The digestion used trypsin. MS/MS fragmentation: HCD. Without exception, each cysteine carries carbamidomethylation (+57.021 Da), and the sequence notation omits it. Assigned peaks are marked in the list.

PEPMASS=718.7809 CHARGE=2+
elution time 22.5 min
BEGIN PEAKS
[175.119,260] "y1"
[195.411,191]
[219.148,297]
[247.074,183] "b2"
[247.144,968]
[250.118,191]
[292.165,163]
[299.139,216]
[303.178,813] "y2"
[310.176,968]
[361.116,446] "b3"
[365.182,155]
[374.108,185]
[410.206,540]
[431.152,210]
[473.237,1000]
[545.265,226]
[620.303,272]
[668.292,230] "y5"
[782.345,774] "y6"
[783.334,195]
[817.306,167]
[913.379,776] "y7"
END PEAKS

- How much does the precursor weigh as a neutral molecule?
  It comes to 1435.547 Da, via (m/z − 1.00728) × 2.

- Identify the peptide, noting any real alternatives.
  1. MDNYMNYSDQR 0.99

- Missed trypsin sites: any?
  It has none.

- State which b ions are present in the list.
  b2 and b3.